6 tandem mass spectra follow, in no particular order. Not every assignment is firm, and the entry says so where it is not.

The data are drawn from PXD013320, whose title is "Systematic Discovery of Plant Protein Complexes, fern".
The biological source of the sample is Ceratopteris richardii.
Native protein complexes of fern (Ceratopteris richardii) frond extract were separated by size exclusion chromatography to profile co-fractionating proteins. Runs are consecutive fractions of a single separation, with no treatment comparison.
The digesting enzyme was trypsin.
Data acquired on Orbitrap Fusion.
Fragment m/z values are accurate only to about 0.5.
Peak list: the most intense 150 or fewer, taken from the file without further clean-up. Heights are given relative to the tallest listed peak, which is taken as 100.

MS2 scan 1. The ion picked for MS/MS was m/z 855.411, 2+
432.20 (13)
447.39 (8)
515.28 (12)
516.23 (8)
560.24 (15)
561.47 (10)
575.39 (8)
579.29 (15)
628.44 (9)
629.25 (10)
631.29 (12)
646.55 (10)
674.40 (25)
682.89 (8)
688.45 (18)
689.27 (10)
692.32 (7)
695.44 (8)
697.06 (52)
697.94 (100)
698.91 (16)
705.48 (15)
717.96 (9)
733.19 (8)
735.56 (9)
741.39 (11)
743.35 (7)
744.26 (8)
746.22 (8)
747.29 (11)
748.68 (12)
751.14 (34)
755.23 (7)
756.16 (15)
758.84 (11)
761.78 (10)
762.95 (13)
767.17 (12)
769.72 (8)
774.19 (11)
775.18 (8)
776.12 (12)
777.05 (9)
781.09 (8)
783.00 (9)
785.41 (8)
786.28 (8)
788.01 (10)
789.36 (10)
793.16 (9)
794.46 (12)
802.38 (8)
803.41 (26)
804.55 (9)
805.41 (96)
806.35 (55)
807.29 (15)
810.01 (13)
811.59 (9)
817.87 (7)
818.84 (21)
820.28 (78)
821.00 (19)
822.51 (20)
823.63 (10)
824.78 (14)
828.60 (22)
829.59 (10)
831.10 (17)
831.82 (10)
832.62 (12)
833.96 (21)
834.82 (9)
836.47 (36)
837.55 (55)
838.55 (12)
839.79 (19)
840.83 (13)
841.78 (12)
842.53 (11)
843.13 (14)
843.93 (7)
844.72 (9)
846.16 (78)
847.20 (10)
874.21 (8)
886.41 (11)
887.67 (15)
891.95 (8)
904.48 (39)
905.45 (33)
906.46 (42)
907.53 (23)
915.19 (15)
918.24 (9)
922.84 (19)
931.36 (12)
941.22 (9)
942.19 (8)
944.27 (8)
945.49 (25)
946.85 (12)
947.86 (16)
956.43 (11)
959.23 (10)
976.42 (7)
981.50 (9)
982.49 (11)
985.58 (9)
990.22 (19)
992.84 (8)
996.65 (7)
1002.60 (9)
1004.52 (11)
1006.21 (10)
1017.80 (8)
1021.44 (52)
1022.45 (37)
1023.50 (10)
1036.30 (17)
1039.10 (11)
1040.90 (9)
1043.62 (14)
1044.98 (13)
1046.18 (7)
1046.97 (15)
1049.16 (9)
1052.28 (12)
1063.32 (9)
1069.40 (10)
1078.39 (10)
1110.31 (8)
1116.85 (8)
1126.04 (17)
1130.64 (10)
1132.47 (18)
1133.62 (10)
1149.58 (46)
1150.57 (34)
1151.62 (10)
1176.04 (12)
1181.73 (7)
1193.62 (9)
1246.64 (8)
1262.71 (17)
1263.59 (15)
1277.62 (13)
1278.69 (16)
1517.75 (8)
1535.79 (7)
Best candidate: GLEFLQDTPEFQER as its M+1 isotope 0.99
Neutral mass: 1708.807 Da (M+1 peak)
Assignments:
432.20: y3
447.39: b4
560.24: b5
579.29: y4
688.45: b6
689.27: b6 isotope
785.41: b7-H2O
803.41: b7
804.55: b7 isotope
805.41: y6
806.35: y6 isotope
846.16: precursor-H2O++
886.41: b8-H2O
904.48: b8
906.46: y7
907.53: y7 isotope
1021.44: y8
1022.45: y8 isotope
1130.64: b10
1132.47: y9-NH3
1133.62: y9-NH3 isotope
1149.58: y9
1150.57: y9 isotope
1262.71: y10
1263.59: y10 isotope
1277.62: b11
1517.75: b13-NH3

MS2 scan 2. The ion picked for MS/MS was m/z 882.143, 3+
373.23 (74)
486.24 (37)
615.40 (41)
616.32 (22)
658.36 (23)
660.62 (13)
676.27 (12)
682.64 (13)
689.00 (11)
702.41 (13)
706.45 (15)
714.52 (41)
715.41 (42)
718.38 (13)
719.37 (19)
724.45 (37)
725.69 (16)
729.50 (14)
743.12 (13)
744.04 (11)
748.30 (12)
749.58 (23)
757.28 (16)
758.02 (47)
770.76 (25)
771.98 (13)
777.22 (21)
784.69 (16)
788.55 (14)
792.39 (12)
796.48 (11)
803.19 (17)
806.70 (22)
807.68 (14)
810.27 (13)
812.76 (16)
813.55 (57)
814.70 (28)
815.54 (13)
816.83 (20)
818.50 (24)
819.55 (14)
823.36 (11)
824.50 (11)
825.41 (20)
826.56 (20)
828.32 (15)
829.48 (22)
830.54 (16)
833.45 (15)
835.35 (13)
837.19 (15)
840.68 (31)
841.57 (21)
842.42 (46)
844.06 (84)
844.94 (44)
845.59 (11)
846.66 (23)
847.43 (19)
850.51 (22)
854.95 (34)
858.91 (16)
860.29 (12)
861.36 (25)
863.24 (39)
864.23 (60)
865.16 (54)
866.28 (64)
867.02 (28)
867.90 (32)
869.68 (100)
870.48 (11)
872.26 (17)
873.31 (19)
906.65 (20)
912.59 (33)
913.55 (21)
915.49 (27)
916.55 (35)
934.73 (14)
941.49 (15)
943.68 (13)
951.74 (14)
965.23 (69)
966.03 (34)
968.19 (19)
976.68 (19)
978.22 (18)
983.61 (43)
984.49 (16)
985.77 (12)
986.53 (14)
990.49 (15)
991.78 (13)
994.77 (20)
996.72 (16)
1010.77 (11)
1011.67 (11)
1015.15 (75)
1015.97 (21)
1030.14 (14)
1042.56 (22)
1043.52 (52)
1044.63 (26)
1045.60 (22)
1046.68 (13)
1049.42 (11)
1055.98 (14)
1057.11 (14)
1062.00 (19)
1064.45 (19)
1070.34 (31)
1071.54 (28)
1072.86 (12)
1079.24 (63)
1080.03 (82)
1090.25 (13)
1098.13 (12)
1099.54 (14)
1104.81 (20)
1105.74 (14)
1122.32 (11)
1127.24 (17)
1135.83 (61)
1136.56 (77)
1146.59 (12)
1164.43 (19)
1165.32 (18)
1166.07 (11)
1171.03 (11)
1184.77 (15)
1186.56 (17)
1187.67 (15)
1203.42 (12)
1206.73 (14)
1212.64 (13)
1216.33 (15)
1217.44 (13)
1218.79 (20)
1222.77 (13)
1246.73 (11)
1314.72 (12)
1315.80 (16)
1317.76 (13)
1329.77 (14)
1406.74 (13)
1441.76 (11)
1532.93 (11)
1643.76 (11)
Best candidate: SALQNAASVAGM[+15.9949]VLTTQAVVVEIPEK as its M+2 isotope 0.90
Neutral mass: 2643.407 Da (M+2 peak)
Assignments:
373.23: y3
486.24: y4
615.40: y5
714.52: y6
796.48: y7-NH3
813.55: y7
814.70: y7 isotope
825.41: b9-NH3
837.19: y15++
842.42: b9
866.28: b18++
912.59: y8
915.49: b19++
965.23: b20++
983.61: y9
984.49: y9 isotope
1079.24: b22++
1099.54: b12-H2O
1122.32: y22++
1135.83: b23++
1212.64: y11
1329.77: b14

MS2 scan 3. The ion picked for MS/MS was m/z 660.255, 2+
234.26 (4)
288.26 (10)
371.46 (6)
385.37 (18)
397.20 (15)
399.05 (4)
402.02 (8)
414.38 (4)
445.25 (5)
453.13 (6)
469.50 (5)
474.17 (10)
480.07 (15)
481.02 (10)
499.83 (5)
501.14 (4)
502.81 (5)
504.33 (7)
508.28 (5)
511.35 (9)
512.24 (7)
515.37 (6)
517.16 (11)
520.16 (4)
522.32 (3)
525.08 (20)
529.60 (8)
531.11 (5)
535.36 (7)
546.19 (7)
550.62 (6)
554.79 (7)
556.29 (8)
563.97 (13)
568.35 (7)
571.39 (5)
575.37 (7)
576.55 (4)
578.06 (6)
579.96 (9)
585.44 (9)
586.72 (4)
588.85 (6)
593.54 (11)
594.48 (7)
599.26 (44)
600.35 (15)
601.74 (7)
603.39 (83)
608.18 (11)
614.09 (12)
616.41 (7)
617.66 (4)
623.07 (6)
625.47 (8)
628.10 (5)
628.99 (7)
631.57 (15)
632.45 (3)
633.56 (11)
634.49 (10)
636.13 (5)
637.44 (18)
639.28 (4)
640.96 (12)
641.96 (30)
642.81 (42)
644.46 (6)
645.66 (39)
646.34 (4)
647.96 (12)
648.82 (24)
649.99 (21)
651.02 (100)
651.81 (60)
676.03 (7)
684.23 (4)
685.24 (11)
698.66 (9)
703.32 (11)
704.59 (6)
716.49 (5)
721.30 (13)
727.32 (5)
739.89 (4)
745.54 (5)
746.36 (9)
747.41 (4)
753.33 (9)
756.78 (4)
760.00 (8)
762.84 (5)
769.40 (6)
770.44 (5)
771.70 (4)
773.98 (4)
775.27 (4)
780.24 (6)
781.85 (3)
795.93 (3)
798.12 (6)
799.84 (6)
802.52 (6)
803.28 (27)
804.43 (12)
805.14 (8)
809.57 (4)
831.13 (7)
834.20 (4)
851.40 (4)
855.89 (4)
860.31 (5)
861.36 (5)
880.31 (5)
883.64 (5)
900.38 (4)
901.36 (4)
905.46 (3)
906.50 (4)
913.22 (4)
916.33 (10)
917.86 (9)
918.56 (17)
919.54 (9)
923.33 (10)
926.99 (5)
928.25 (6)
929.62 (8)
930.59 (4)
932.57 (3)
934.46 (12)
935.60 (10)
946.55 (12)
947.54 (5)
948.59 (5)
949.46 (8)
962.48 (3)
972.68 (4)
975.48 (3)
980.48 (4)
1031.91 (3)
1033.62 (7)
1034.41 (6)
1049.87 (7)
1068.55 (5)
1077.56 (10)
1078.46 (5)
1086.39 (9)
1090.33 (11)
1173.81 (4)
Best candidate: GGN[+0.9840]GDDGFSDYSK 0.95
Neutral mass: 1318.495 Da
Assignments:
234.26: y2
397.20: y3
402.02: b5
517.16: b6
556.29: b7-H2O
599.26: y5
600.35: y5 isotope
603.39: y11++
651.02: precursor-H2O++
703.32: b8-H2O
721.30: b8
746.36: y6
747.41: y6 isotope
803.28: y7
804.43: y7 isotope
900.38: y8-H2O
918.56: y8
919.54: y8 isotope
923.33: b10
1086.39: b11
1090.33: y10

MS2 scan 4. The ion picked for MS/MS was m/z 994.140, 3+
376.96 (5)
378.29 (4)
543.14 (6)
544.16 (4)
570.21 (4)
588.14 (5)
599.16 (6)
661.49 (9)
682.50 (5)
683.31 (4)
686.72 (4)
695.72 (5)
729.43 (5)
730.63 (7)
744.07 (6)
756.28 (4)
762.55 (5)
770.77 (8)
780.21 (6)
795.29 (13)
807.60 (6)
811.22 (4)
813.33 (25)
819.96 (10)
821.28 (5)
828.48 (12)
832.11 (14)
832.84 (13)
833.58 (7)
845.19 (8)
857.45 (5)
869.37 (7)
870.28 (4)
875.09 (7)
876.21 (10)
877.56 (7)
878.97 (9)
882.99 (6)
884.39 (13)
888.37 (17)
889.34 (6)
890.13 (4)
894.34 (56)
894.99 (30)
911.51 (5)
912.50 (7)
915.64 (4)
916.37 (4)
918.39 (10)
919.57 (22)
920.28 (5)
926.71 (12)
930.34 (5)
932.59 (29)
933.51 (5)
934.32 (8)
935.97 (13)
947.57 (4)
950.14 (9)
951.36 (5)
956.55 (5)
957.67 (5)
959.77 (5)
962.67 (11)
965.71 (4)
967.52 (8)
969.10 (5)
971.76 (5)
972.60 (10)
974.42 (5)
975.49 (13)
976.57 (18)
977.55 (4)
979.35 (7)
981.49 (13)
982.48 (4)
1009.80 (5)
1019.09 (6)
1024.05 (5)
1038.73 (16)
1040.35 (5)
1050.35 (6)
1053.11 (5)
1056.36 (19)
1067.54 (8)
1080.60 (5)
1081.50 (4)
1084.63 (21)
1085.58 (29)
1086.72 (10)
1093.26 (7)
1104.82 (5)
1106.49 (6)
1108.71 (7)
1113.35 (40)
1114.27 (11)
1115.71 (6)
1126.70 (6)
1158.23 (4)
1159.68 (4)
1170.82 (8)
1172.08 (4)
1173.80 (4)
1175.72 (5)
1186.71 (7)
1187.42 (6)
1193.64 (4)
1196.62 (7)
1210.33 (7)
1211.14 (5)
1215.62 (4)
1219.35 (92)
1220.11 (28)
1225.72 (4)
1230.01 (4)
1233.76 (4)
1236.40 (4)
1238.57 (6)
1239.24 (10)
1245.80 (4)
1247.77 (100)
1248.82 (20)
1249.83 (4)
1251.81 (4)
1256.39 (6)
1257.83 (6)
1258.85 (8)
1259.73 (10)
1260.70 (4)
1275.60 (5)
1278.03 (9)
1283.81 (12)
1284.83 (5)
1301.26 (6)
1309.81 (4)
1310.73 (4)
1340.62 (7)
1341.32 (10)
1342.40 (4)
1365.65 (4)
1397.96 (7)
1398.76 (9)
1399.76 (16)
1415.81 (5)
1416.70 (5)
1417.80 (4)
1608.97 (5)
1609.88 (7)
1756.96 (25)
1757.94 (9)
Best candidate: ALDWGPDGGPDM[+15.9949]IVDDGGDATLLIHEGVK as its M+1 isotope 0.99
Neutral mass: 2979.398 Da (M+1 peak)
Assignments:
543.14: b5
682.50: y6
795.29: y7
813.33: y24+++
819.96: y16++
832.11: y25+++
869.37: b9
870.28: b9 isotope
894.34: y26+++
932.59: y27+++
950.14: y18++
1056.36: y20++
1080.60: y10
1084.63: y21++
1113.35: y22++
1219.35: y24++
1247.77: y25++
1309.81: y13
1310.73: y13 isotope

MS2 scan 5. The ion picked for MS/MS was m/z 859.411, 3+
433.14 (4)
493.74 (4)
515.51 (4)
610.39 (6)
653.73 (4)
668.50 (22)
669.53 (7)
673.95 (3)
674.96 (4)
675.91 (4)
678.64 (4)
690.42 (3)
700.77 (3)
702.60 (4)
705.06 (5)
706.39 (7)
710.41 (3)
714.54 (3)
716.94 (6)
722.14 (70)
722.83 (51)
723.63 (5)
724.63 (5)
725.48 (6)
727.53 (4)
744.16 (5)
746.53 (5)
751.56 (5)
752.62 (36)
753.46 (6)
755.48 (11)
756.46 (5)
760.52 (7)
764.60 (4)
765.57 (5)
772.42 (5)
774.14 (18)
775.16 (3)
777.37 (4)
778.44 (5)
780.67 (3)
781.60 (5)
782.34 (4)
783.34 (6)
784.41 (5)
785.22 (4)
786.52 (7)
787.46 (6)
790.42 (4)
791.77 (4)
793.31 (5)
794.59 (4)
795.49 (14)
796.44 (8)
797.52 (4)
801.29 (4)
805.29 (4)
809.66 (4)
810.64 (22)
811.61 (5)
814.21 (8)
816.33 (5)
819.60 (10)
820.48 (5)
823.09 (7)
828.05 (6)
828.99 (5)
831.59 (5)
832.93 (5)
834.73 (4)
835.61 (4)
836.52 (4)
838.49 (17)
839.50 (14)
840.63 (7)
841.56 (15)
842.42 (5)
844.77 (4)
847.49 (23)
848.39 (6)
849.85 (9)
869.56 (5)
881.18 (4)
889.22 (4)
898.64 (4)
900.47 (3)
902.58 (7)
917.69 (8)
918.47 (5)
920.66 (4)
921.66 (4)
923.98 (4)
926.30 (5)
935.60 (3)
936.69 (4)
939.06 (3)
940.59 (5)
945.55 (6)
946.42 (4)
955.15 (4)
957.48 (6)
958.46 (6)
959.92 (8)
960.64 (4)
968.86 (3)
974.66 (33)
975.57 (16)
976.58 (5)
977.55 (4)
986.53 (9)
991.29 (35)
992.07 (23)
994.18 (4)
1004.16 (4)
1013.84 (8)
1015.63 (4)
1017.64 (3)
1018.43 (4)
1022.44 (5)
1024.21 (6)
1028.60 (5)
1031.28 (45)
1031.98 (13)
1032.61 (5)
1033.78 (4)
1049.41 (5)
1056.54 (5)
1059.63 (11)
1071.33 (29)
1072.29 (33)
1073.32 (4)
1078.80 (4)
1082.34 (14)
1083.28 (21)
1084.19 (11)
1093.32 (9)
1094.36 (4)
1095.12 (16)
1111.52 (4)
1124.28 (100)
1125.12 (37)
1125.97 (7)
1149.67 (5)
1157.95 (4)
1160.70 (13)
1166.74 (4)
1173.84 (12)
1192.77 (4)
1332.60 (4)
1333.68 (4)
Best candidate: AGTVWINC[+57.0215]YHVYDQSLPFGGYK as its M+1 isotope 0.35
Neutral mass: 2575.211 Da (M+1 peak)
Assignments:
668.50: y6
669.53: y6 isotope
917.69: y15++
974.66: y16++
1031.28: y17++
1111.52: y10
1124.28: y18++
1173.84: y19++

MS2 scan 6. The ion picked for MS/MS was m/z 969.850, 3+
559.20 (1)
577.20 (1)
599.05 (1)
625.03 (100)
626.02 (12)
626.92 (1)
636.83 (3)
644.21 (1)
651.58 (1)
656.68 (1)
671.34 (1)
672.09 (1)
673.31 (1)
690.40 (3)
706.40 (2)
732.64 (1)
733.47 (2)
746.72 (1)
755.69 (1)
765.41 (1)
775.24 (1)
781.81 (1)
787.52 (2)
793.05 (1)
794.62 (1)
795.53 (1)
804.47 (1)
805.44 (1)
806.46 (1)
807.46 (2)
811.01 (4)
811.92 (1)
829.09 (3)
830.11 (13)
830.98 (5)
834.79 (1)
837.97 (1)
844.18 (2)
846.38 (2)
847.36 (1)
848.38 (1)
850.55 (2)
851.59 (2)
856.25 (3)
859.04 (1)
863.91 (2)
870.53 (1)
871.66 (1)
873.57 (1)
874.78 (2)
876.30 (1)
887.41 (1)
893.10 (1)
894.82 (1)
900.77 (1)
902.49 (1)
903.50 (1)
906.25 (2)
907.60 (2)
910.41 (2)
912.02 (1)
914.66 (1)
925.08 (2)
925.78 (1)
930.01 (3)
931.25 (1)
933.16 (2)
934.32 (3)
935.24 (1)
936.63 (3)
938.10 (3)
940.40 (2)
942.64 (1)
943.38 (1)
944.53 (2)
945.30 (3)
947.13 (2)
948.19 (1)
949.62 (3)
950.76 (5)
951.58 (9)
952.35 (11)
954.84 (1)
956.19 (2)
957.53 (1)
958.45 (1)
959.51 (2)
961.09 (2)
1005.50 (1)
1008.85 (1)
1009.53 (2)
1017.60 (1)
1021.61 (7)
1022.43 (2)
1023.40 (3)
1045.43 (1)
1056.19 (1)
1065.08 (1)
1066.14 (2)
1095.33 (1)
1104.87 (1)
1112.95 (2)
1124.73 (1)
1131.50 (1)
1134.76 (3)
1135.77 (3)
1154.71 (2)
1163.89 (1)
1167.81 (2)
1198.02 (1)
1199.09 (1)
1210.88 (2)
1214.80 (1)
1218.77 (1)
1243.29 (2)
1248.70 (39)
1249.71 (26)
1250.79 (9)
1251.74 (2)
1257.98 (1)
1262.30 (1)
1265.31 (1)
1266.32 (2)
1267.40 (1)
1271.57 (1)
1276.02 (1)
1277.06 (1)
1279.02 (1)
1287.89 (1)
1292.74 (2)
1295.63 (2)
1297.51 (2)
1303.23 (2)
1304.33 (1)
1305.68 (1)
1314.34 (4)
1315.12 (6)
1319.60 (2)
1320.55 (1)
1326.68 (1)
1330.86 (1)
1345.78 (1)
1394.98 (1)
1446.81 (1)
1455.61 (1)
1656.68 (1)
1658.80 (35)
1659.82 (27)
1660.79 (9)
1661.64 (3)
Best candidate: unidentified
Neutral mass: 2906.528 Da